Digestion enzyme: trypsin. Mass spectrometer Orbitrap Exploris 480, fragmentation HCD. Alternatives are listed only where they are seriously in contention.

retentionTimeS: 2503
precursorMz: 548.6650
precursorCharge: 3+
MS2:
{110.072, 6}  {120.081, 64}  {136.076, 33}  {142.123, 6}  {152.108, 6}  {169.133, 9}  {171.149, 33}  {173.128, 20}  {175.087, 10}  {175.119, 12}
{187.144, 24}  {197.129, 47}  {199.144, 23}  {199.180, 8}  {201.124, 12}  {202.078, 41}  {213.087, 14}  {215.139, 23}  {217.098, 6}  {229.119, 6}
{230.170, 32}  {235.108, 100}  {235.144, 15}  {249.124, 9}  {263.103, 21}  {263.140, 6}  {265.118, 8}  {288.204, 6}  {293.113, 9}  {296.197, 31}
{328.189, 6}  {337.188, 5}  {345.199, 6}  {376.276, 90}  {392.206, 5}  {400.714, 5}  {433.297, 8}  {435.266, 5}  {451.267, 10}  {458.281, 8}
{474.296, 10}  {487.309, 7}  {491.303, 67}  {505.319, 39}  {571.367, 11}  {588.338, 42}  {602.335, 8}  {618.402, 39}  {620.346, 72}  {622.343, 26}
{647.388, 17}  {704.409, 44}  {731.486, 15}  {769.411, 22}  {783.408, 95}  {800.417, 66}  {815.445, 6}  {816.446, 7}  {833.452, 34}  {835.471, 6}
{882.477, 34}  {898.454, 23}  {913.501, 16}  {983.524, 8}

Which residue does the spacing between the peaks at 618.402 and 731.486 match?
For a gap of 113.084, the match is leucine or isoleucine (L/I), with residue mass 113.084.

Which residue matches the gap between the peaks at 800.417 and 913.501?
Spacing 113.084 -> leucine or isoleucine (L/I), residue mass 113.084.

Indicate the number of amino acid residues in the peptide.
Its length is 10 residues.

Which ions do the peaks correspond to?
y1 = 376.28, b5 = 800.42, b3 = 588.34, y3 = 618.40, y2 = 505.32, whole tag = 230.17, b6 = 913.50, y4 = 731.49, b2 = 474.30, y2-H2O = 487.31

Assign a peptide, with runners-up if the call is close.
(tmt)-MLNPDIILEK(tmt)
Estimated confidence: confident, 99%

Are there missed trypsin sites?
No missed cleavages.